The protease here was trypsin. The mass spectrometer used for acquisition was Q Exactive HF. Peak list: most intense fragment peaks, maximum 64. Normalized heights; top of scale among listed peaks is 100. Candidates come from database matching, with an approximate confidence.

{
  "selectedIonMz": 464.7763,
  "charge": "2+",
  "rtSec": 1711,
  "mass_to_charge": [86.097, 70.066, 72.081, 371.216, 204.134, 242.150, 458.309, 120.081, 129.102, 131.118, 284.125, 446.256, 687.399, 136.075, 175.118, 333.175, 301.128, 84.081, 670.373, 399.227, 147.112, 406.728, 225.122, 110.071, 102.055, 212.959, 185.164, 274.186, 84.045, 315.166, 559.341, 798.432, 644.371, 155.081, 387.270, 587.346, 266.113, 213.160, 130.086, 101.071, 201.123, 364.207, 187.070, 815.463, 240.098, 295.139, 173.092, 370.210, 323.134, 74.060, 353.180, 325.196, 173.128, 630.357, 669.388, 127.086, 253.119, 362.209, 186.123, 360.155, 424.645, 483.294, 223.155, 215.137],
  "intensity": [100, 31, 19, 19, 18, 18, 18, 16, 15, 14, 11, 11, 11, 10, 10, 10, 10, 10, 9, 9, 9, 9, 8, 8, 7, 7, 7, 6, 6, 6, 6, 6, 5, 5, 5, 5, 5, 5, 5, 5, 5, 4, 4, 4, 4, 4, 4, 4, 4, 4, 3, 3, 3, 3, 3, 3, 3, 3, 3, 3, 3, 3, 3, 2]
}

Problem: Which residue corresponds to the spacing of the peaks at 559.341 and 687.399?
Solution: gap=128.058; residue=glutamine (Q); residue mass=128.059

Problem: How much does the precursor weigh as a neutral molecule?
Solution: Result 927.538 Da; calc: (m/z − 1.00728) × 2.

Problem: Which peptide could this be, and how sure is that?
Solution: IQQIIEGK
Match confidence: confident
Other contenders: nothing close

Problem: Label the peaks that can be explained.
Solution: {"immonium E-H2O": 84.045, "immonium K-NH3": 84.081, "immonium L/I": 86.097, "immonium Q": 101.071, "immonium E": 102.055, "y(1)-H2O": 129.102, "y(1)-NH3": 130.086, "y(1)": 147.112, "y(2)-H2O": 186.123, "int(EG)": 187.070, "y(2)": 204.134, "b(2)-NH3": 225.122, "b(2)": 242.150, "y(3)-H2O": 315.166, "y(3)": 333.175, "b(3)-NH3": 353.180, "b(3)": 370.210, "y(7)-H2O++": 399.227, "y(4)": 446.256, "b(4)": 483.294, "y(5)": 559.341, "y(6)-H2O": 669.388, "y(6)-NH3": 670.373, "y(6)": 687.399, "y(7)-NH3": 798.432, "y(7)": 815.463}